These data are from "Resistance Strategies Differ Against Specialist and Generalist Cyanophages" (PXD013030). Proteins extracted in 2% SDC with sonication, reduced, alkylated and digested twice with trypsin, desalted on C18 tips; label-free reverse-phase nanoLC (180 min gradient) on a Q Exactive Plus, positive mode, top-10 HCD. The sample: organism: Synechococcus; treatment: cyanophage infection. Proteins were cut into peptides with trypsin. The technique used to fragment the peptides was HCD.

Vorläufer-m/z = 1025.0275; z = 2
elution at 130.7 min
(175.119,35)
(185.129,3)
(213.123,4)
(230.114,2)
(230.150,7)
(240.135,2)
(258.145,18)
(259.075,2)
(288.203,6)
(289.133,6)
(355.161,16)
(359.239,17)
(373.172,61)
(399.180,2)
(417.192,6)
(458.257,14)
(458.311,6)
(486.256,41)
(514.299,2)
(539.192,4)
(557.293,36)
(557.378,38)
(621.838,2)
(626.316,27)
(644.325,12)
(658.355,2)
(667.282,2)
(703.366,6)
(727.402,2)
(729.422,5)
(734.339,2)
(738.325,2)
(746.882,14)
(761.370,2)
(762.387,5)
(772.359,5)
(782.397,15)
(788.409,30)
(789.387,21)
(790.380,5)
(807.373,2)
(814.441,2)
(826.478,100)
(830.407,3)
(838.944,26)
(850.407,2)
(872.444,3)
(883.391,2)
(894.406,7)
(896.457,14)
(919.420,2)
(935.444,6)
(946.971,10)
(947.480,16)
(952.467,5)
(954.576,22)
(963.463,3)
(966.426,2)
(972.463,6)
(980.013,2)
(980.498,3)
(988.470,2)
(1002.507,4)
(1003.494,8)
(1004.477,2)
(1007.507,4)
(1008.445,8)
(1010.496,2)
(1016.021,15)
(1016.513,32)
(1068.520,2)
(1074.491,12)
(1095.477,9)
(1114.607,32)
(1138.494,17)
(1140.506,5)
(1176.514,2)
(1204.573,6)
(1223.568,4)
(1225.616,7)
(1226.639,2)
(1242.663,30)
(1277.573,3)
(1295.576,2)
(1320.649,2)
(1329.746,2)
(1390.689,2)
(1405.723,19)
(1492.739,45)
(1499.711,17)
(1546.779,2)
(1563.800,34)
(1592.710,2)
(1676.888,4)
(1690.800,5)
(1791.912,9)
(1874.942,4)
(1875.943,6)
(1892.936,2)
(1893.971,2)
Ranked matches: {"(cam)-VTDIASYQC(cam)KPGDVVAIR": "85%"}
Elemental formula: C88H145N25O29S
Calculated monoisotopic mass: 2048.0361 Da
Error: +2.1 ppm
Matched intensity: 78%
Cleavages seen: 16 of 17
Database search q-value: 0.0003
Neutral mass: 2048.040 Da
Residues whose order the peaks leave open: G12-D13
Interpreted peaks:
826.478,y(8)
373.172,b(3)
1492.739,y(13)
486.256,b(4)
557.378,y(5)
557.293,b(5)
175.119,y(1)
1563.800,y(14)
1114.607,y(10)
1016.513,precursor-NH3 2+
1242.663,y(11)
626.316,b(6)-H2O
838.944,y(15) 2+
954.576,y(9)
789.387,b(7)-H2O
1405.723,y(12)
258.145,b(2)
359.239,y(3)
947.480,y(17) 2+ 13C
355.161,b(3)-H2O
782.397,y(14) 2+
1016.021,precursor-H2O 2+
896.457,y(16) 2+
746.882,y(13) 2+
644.325,b(6)
946.971,y(17) 2+
1095.477,b(9)
1791.912,y(16)
230.150,a(2)
289.133,internal C(cam)K
935.444,b(8)
417.192,internal QC(cam)K
1875.943,y(17)-NH3
458.311,y(4)
288.203,y(2)
703.366,y(12) 2+
729.422,y(7)
1690.800,b(15)
1223.568,b(10)
1874.942,b(17)
539.192,internal SYQC(cam)
1676.888,y(15)
185.129,internal IA
738.325,b(13)-NH3 2+
621.838,y(11) 2+
1892.936,y(17)
240.135,b(2)-H2O
1546.779,y(14)-NH3